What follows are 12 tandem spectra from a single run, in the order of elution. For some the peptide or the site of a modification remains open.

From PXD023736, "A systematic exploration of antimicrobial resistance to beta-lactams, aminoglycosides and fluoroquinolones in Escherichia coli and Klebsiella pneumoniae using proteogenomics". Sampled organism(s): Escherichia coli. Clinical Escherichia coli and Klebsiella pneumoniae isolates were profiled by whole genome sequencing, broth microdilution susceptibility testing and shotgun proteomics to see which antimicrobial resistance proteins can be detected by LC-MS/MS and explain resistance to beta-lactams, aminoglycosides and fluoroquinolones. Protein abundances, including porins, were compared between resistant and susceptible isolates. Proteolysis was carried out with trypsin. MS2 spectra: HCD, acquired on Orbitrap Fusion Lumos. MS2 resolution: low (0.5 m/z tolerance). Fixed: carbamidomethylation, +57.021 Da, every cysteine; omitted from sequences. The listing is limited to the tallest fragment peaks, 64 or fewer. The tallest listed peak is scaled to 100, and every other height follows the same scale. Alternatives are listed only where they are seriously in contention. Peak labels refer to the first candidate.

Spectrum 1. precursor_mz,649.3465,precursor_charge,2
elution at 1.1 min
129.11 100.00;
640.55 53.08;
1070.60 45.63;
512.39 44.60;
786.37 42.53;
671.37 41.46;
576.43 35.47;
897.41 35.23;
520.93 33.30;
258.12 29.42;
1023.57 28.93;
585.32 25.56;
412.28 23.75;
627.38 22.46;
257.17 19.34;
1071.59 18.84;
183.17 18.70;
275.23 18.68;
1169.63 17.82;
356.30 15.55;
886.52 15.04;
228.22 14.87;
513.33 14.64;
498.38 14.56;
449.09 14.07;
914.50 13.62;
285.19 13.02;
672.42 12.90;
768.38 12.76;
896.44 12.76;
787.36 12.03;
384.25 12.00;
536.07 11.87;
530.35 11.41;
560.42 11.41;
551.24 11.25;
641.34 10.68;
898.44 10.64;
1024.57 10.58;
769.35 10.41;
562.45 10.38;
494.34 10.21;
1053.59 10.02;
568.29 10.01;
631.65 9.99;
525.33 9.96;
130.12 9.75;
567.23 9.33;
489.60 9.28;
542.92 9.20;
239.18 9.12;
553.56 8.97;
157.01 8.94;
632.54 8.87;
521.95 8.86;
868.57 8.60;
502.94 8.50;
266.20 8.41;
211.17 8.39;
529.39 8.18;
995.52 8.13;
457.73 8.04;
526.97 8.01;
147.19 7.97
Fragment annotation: {"147.19": "y1 +K", "275.23": "y2 +Q", "412.28": "y3 +H", "513.33": "y4 +T", "671.37": "y6 +GT", "786.37": "y7 +N(+0.98)", "914.50": "y8 +Q", "457.73": "y8++", "1070.60": "y10 +GV", "536.07": "y10++", "1169.63": "y11 +V", "585.32": "y11++", "228.22": "b2 +KV", "285.19": "b3 +G", "384.25": "b4 +V", "512.39": "b5 +Q", "627.38": "b6 +N(+0.98)", "886.52": "b9 +GTT", "1023.57": "b10 +H", "129.11": "y1-H2O", "896.44": "y8-H2O", "897.41": "y8-NH3", "211.17": "b2-NH3", "494.34": "b5-H2O", "868.57": "b9-H2O", "356.30": "a4", "257.17": "y2-H2O or a3", "576.43": "b11++ or y11-H2O++", "768.38": "y7-H2O or b8-NH3", "640.55": "parent-H2O++", "672.42": "y6 M+1", "787.36": "y7 M+1", "898.44": "y8-NH3 M+1", "1024.57": "b10 M+1", "1071.59": "y10 M+1"}
Top candidate: KVGVQN(+0.98)GTTHQK (prob. 0.98)
Mass error: -0.1 ppm
Protein match: Putative ABC transporter arginine-binding protein 2 (artI, P30859)
Residues: 128-139

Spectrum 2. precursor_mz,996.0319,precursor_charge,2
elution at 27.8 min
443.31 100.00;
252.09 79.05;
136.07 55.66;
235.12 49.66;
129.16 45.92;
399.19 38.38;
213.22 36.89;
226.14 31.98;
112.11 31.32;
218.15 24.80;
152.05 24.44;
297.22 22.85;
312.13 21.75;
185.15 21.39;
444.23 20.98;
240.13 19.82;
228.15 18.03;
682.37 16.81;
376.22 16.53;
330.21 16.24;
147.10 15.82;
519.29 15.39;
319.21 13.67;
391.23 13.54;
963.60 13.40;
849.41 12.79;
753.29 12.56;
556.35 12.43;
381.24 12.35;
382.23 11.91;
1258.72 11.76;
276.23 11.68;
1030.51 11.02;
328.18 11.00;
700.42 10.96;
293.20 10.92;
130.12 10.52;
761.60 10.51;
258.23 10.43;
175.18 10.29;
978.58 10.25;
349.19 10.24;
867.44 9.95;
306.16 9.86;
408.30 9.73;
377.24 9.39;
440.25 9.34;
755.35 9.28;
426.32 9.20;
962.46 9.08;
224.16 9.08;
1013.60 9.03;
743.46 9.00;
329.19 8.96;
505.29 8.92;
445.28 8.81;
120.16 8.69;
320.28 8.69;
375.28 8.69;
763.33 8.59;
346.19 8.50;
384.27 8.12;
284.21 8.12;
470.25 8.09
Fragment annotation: {"147.10": "y1 +K", "218.15": "y2 +A", "346.19": "y3 +Q", "443.31": "y4 +P", "556.35": "y5 +L", "1013.60": "y10", "213.22": "b2 +VL", "376.22": "b3 +Y", "505.29": "b4 +E", "129.16": "y1-H2O", "328.18": "y3-H2O", "743.46": "b6-H2O", "1030.51": "b9-H2O", "185.15": "a2", "136.07": "imm. Y", "444.23": "y4 M+1"}
Top candidate: VLYEKQDTAGSELLPQAK with an M+1 precursor (prob. 0.99)
Protein match: Uncharacterized protein YbiB (ybiB, P30177)
Residues: 252-269

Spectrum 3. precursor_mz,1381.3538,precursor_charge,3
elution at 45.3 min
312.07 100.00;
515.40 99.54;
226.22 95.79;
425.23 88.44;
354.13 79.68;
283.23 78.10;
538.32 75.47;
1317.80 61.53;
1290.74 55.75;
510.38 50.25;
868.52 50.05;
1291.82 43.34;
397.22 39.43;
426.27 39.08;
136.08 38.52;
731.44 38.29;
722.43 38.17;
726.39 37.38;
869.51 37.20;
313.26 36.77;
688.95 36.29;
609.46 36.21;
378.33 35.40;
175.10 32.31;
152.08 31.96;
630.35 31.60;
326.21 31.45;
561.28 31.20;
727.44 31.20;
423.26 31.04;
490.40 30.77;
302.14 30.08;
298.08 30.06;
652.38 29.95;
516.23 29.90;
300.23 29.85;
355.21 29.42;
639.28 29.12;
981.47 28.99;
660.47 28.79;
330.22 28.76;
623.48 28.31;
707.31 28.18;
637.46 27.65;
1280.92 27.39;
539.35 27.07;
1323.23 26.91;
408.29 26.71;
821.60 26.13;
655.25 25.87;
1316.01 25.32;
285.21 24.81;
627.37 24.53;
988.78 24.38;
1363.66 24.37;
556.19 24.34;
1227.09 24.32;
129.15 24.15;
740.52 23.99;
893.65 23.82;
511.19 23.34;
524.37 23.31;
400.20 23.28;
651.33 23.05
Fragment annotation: {"378.33": "y3 +CAK", "515.40": "y4 +H", "630.35": "y5 +D", "731.44": "y6 +T", "868.52": "y7 +H", "981.47": "y8 +L", "1290.74": "y11 +PVI", "302.14": "b3 +SDV", "726.39": "b8", "129.15": "y1-H2O", "285.21": "b3-NH3", "510.38": "b5-NH3", "637.46": "b7-H2O", "821.60": "b9-H2O", "175.10": "a2", "136.08": "imm. Y", "511.19": "b5-NH3 M+1", "516.23": "y4 M+1", "1291.82": "y11 M+1"}
Top candidate: SDVPQGAAILGAISGAHHVHQM(+15.99)AEHYGVPVILHTDHCAK with an M+2 precursor (prob. 0.90)
Protein match: Fructose-bisphosphate aldolase class 2 (fbaA, P0AB72)
Residues: 76-114

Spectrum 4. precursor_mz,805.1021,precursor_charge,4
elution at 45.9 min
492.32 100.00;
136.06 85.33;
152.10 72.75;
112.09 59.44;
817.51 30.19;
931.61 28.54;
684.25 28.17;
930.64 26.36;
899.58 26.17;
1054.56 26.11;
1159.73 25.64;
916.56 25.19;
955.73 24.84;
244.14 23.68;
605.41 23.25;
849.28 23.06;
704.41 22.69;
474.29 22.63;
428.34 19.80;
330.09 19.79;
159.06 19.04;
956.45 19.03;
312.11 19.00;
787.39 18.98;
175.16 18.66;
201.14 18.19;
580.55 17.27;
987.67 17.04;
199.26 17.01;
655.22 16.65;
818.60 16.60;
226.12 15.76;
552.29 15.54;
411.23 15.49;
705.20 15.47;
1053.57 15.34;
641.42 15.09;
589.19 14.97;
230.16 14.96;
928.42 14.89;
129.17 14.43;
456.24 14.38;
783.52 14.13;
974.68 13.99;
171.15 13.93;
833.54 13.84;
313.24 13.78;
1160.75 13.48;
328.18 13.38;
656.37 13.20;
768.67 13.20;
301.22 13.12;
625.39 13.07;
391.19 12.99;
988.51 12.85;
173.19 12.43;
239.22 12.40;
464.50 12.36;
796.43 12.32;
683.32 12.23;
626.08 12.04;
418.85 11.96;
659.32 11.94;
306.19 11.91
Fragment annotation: {"175.16": "y1 +R", "817.51": "y7", "916.56": "y8 +V", "1159.73": "y10 +GW", "580.55": "y10++", "704.41": "y12++ +TF", "849.28": "y14++ +CE", "930.64": "y15++ +Y", "230.16": "b2 +ND", "301.22": "b3 +A", "684.25": "b6 +MHD", "391.19": "b7++ +P", "928.42": "b8 +M(+15.99)", "899.58": "y8-NH3", "136.06": "imm. Y", "159.06": "imm. W", "818.60": "y7 M+1", "1160.75": "y10 M+1"}
Top candidate: NDAMHDPM(+15.99)VNESYCETFGWVSKENLAR with an M+1 precursor (prob. 0.85); alternatively NDAM(+15.99)HDPMVNESYCETFGWVSKENLAR with an M+1 precursor (prob. 0.05)
Protein match: Phosphoribosylaminoimidazole-succinocarboxamide synthase (purC, P0A7D9)
Residues: 124-150

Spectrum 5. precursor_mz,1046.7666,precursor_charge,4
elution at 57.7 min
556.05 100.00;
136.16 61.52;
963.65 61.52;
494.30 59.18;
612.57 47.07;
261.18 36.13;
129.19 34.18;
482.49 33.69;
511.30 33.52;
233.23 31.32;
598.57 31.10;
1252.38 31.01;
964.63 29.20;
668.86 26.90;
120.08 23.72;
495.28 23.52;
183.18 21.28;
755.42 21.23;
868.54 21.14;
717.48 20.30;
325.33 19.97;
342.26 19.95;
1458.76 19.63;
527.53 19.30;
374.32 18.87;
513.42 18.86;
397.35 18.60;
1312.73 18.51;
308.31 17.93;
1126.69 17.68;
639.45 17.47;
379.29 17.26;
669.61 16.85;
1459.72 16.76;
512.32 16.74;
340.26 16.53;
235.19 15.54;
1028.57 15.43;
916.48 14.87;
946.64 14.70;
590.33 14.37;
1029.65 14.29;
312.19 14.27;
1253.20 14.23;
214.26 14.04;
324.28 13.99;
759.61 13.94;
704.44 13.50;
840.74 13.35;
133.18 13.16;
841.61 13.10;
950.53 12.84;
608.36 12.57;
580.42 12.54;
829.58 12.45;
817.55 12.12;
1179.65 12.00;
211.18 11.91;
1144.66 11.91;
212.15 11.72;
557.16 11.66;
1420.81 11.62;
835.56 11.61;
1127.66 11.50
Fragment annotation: {"374.32": "y3 +NLK", "511.30": "y4 +H", "639.45": "y5 +Q", "963.65": "y8 +PNI", "482.49": "y8++", "1126.69": "y9 +Y", "1312.73": "y11 +GE", "1252.38": "y22++", "342.26": "b3 +KVN", "717.48": "b6 +PYD", "1420.81": "b12", "759.61": "b13++ +P", "129.19": "y1-H2O", "494.30": "y4-NH3", "946.64": "y8-NH3", "1458.76": "y12-NH3", "211.18": "b2-NH3", "324.28": "b3-H2O", "325.33": "b3-NH3", "817.55": "a7", "1144.66": "b21++ or b30+++", "120.08": "imm. F", "136.16": "imm. Y", "495.28": "y4-NH3 M+1", "964.63": "y8 M+1", "1127.66": "y9 M+1", "1459.72": "y12-NH3 M+1"}
Top candidate: KVNPYDKIDFEAPYPPLAN(+0.98)GGFICYGEYPNIQHNLK with an M+1 precursor (prob. 0.80); alternatively KVNPYDKIDFEAPYPPLANGGFICYGEYPNIQHNLK with an M+2 precursor (prob. 0.10)
Protein match: Anaerobic ribonucleoside-triphosphate reductase (nrdD, P28903)
Residues: 584-619

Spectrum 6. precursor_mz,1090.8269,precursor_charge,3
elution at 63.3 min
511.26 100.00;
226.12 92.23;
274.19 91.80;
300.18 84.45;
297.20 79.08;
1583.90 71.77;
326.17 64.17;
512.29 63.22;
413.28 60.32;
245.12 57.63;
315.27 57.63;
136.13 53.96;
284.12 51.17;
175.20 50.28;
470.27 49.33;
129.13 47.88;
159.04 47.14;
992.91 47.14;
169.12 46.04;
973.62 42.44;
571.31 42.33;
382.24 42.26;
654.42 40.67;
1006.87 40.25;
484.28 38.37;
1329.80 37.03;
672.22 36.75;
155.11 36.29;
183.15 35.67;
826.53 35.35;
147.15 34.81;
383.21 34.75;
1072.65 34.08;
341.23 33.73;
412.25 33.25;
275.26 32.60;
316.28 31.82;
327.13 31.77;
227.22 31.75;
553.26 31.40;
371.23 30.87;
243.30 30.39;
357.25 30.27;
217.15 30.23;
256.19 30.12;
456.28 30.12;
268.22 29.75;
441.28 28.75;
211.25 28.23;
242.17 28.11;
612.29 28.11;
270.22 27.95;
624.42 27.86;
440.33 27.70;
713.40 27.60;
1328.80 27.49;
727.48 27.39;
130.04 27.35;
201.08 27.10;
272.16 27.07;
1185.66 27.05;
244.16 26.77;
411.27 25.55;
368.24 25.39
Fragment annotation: {"147.15": "y1 +K", "1329.80": "y23++", "245.12": "b2 +DE", "413.28": "b4 +AP", "612.29": "b6 +QA", "129.13": "y1-H2O", "217.15": "a2", "136.13": "imm. Y", "159.04": "imm. W"}
Top candidate: DEAPQAPWEGTTIPAYDGWSDDGKYSWVK with an M+1 precursor (prob. 0.60)

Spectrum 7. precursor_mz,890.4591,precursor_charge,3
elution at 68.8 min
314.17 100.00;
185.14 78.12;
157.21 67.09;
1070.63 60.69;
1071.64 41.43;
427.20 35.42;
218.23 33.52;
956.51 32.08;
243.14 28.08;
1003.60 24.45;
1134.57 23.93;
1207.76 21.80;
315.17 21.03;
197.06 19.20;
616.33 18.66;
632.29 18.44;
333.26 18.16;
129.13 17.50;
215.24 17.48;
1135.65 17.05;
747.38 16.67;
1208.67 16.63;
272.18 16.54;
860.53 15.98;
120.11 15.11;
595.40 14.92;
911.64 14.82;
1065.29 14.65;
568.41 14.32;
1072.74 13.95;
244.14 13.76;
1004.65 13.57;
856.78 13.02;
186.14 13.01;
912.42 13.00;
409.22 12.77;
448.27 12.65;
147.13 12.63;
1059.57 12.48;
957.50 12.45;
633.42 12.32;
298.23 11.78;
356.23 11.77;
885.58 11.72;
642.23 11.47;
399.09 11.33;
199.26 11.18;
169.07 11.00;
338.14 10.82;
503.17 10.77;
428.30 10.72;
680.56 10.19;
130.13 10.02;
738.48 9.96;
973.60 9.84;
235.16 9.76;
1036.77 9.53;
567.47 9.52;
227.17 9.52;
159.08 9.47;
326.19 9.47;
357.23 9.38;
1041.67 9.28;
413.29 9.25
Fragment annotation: {"147.13": "y1 +K", "218.23": "y2 +A", "333.26": "y3 +D", "448.27": "y4 +D", "632.29": "y6 +AL", "747.38": "y7 +D", "860.53": "y8 +I", "973.60": "y9 +L", "1070.63": "y10 +P", "1207.76": "y11 +H", "856.78": "y16++", "1036.77": "y19++ +TMQ", "1065.29": "y20++ +G", "185.14": "b2 +AI", "314.17": "b3 +E", "427.20": "b4 +L", "129.13": "y1-H2O", "956.51": "y9-NH3", "911.64": "y17-H2O++", "157.21": "a2", "428.30": "b4 M+1", "1208.67": "y11 M+1"}
Top candidate: AIELLGTMQGGYNIHPLIDALDDAK with an M+1 precursor (prob. 0.60); alternatively AIELLGTMQGGYN(+0.98)IHPLIDALDDAK (prob. 0.25)

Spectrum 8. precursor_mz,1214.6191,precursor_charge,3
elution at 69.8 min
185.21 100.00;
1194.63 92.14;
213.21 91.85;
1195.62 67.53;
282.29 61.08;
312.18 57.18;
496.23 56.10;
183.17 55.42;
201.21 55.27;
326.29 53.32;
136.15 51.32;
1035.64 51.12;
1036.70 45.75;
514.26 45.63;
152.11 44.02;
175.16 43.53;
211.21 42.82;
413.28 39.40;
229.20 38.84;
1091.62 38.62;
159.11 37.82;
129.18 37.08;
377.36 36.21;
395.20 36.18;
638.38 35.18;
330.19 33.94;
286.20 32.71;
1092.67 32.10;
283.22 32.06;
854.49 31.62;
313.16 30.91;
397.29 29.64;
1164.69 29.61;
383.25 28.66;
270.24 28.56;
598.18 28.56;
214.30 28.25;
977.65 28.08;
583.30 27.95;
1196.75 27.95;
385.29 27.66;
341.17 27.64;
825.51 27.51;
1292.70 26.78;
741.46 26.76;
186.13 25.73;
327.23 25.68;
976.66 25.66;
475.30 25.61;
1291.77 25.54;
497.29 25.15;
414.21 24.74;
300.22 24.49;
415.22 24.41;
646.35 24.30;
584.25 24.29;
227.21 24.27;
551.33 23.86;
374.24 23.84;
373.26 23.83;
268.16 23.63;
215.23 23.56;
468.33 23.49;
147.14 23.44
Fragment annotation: {"175.16": "y1 +R", "646.35": "y6", "374.24": "y7++ +T", "976.66": "y9 +QT", "1091.62": "y10 +D", "1291.77": "y12 +TV", "300.22": "b3 +VSL", "413.28": "b4 +I", "514.26": "b5 +T", "270.24": "y2-H2O", "583.30": "b6-H2O", "159.11": "a2", "385.29": "a4", "1092.67": "y10 M+1"}
Top candidate: VSLITSDGIKFPQ(+0.98)DGTLEFSDVTVDQTTGSITLR (prob. 0.35); alternatively VSLITSDGIKFPQDGTLEFSDVTVDQTTGSITLR with an M+1 precursor (prob. 0.25); alternatively VSLITSDGIKFPQDGTLEFSDVTVDQ(+0.98)TTGSITLR (prob. 0.15)

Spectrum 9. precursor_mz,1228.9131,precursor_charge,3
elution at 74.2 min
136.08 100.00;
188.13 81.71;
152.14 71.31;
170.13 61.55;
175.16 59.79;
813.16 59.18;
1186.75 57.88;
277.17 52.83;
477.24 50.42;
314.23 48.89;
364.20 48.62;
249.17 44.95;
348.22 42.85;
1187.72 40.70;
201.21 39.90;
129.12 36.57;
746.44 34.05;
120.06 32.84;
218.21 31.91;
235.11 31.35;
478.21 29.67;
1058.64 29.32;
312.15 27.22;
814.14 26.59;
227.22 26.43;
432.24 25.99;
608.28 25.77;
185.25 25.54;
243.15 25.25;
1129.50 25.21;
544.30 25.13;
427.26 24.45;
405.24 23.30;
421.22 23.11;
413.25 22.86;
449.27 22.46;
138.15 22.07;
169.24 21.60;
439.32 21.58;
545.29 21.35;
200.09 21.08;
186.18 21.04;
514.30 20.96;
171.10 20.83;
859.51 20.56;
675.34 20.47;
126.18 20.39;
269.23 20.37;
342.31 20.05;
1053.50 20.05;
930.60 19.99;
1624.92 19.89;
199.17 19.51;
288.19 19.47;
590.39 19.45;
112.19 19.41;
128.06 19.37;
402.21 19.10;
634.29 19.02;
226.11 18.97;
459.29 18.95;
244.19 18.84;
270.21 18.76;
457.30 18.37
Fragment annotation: {"175.16": "y1 +R", "288.19": "y2 +L", "544.30": "y5 +ANA", "675.34": "y6 +M", "859.51": "y8 +LA", "930.60": "y9 +A", "1058.64": "y11 +GA", "1129.50": "y12 +A", "1186.75": "y13 +G", "1624.92": "y17", "813.16": "y17++", "277.17": "b2 +IY", "348.22": "b3 +A", "477.24": "b4 +E", "590.39": "b5 +L", "342.31": "y3-NH3", "459.29": "b4-H2O", "249.17": "a2", "449.27": "a4", "746.44": "y7 or b7", "120.06": "imm. F", "136.08": "imm. Y", "1187.72": "y13 M+1"}
Top candidate: IYAELVGFGMSSDAYHMTSPPEN(+0.98)GAGAALAMANALR (prob. 0.40)

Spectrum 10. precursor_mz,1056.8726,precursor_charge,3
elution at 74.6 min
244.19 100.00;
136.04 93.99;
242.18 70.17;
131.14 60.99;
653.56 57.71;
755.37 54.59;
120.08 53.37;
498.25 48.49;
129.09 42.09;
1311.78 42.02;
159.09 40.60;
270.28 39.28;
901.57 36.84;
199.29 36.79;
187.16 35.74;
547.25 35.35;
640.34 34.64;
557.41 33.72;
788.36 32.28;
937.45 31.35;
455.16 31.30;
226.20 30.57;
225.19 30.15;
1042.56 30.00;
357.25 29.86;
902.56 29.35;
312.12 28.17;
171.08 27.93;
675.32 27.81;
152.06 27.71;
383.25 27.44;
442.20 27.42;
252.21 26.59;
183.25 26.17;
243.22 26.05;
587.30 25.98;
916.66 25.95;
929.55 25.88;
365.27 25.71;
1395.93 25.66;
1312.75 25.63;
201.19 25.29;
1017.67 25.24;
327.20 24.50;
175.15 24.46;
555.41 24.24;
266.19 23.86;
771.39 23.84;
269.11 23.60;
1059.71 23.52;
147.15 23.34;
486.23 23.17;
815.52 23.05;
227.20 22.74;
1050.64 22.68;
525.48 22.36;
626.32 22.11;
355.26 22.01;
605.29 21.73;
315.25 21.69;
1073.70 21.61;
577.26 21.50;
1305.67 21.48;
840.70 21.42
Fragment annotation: {"147.15": "y1 +K", "244.19": "y2 +P", "357.25": "y3 +I", "557.41": "y5 +IS", "929.55": "y9", "1042.56": "y10 +L", "1311.78": "y13 +PTA", "242.18": "b2 +LQ", "788.36": "b7", "129.09": "y1-H2O", "226.20": "y2-H2O", "225.19": "b2-NH3", "771.39": "b7-NH3", "1050.64": "parent-H2O+++", "120.08": "imm. F", "136.04": "imm. Y", "1312.75": "y13 M+1"}
Top candidate: LQPGNYDKLISAMDFYPTALDAADISIPK with an M+1 precursor (prob. 0.90)
Protein match: Uncharacterized sulfatase YdeN (ydeN, P77318)
Residues: 384-412

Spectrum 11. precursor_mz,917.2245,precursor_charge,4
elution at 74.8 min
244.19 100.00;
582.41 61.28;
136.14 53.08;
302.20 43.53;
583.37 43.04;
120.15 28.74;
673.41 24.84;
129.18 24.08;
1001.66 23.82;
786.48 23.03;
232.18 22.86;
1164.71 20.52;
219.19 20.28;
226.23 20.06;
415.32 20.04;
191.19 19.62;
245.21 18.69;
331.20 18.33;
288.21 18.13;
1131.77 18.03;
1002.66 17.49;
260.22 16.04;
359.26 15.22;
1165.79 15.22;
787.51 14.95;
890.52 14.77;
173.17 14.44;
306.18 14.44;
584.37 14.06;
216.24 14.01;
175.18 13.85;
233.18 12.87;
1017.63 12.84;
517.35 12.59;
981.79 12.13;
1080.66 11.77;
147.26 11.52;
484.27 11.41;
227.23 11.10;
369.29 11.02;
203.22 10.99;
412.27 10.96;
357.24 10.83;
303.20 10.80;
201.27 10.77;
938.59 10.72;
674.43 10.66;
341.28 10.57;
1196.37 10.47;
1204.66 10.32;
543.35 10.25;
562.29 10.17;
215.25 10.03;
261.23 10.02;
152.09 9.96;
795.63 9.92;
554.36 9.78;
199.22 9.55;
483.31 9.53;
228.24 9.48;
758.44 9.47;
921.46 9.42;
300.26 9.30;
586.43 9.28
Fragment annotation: {"147.26": "y1 +K", "244.19": "y2 +P", "359.26": "y3 +D", "586.43": "y5 +NL", "673.41": "y6 +S", "786.48": "y7 +L", "1001.66": "y9 +SQ", "1164.71": "y10 +Y", "203.22": "b2 +SD", "302.20": "b3 +V", "415.32": "b4 +L", "562.29": "b5 +F", "938.59": "b8 +NFN(+0.98)", "981.79": "b18++", "129.18": "y1-H2O", "226.23": "y2-H2O", "341.28": "y3-H2O", "921.46": "b8-NH3", "175.18": "a2", "120.15": "imm. F", "136.14": "imm. Y", "674.43": "y6 M+1", "787.51": "y7 M+1", "1002.66": "y9 M+1", "1165.79": "y10 M+1"}
Top candidate: SDVLFNFN(+0.98)KATLKPEGQAALDQLYSQLSNLDPK (prob. 0.45); alternatively SDVLFN(+0.98)FNKATLKPEGQAALDQLYSQLSNLDPK (prob. 0.25)

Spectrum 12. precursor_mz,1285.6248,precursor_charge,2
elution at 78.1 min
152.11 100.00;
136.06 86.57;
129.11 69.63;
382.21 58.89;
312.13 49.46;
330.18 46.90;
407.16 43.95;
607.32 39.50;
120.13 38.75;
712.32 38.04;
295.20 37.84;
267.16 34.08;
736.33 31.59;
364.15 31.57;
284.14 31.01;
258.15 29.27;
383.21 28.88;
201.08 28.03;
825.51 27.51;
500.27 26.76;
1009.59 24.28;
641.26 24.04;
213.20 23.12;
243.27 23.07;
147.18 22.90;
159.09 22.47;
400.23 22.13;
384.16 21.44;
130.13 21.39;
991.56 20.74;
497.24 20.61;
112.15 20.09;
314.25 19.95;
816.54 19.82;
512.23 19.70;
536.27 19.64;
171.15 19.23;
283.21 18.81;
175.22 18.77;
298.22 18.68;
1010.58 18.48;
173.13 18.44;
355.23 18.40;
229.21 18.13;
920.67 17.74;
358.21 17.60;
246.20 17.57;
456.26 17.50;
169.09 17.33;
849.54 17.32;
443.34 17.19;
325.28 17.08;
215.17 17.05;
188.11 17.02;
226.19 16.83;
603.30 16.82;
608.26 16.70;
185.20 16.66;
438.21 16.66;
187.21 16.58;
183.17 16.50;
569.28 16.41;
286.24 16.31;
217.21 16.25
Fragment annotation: {"147.18": "y1 +K", "407.16": "y3 +ME", "536.27": "y4 +E", "607.32": "y5 +A", "736.33": "y6 +E", "849.54": "y7 +I", "295.20": "b2 +FF", "382.21": "b3 +S", "1009.59": "b9", "129.11": "y1-H2O", "258.15": "y2-H2O", "364.15": "b3-H2O", "991.56": "b9-H2O", "267.16": "a2", "608.26": "y5 M+1", "1010.58": "b9 M+1"}
Top candidate: FFSIDGTKLPDAVEEAIEAEMEK with an M+1 precursor (prob. 0.90)
Protein match: Phosphoglucosamine mutase (glmM, Q8X9L2)
Residues: 113-135